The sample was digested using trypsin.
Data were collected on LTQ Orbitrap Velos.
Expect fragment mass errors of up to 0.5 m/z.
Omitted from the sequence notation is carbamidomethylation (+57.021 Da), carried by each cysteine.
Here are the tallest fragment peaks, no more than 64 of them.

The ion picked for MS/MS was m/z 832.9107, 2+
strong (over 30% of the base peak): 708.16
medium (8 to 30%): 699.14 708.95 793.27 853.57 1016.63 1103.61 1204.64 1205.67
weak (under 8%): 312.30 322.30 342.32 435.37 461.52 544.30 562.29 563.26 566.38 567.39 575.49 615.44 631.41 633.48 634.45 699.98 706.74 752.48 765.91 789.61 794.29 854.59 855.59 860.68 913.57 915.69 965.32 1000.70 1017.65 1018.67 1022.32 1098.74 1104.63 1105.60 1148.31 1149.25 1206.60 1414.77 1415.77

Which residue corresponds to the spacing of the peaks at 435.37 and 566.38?
The gap comes to 131.01. The residue that fits is methionine (M), residue mass 131.04.

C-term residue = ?
That is arginine (R).

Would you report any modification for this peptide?
No reportable modification.

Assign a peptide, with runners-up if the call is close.
SYPITSYTWMIFR (confident, 99%)

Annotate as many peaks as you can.
y(11)²⁺ (708.16) | y(9) (1204.64) | y(11)-H2O²⁺ (699.14) | y(6) (853.57) | y(9) iso1 (1205.67) | y(8) (1103.61) | y(7) (1016.63) | y(5) (752.48) | y(8) iso1 (1104.63) | y(4) (566.38) | y(6) iso1 (854.59) | y(7) iso1 (1017.65) | y(11) (1414.77) | y(2) (322.30) | y(12)²⁺ (789.61) | y(3) (435.37) | y(11) iso1 (1415.77) | b(5)-H2O (544.30) | b(5) (562.29) | y(4) iso1 (567.39) | b(6)-H2O (631.41) | b(8) (913.57) | b(5) iso1 (563.26)

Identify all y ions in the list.
y2, y3, y4, y5, y6, y7, y8, y9, y11 and y12.

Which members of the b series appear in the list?
b5 and b8.

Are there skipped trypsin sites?
Zero missed sites.

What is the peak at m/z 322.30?
The annotation at m/z 322.30 is y(2), which stands for the last 2 residues (FR), charge 1+.